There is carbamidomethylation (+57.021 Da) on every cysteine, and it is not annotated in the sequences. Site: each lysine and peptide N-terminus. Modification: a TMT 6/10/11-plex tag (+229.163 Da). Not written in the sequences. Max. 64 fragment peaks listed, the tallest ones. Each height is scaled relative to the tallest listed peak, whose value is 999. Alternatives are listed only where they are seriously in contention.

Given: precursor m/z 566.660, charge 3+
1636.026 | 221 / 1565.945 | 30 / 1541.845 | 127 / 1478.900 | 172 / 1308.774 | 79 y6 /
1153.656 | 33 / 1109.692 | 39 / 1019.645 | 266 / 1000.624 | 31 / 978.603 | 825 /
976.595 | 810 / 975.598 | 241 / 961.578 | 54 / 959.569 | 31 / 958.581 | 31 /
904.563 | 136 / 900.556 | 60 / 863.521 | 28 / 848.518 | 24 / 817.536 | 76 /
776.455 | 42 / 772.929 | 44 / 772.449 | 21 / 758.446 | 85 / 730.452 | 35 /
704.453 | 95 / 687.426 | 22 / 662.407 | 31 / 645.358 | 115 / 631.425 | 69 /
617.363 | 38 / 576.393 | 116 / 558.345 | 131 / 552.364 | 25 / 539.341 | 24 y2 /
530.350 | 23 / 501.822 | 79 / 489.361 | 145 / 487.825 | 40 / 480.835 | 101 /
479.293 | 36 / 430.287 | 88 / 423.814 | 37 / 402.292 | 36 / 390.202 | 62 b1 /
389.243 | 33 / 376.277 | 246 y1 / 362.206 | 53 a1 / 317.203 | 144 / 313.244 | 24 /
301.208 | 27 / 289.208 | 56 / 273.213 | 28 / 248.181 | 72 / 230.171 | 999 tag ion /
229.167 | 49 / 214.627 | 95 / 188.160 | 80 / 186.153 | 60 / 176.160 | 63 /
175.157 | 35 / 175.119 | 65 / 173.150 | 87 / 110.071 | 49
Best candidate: CPWKEYK
Confidence in the match: 85%
Other candidates: n/a
PTMs: only the fixed ones | Elemental formula: C71[13C]12H127N14[15N]3O18S | Calculated mass: 1696.9579 Da | Share of listed intensity explained: 21% | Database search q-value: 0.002 | Precursor neutral mass: 1696.958 Da | Residues the ladder does not order: P2-E5

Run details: The material is from Homo sapiens. The sample: strain: iPSC line with NKX2-1 GFP and SFTPC tdTomato reporters; material: iPSC-derived alveolar epithelial type 2 cells; genotype: doxycycline-inducible KRAS G12D in AAVS1; extract: whole proteome; tmt mix: doxycycline vs vehicle. Protein cleavage by trypsin. Acquired on Q Exactive HF-X. Fragment m/z values are singly charged equivalents where a charge could be assigned, and as recorded otherwise.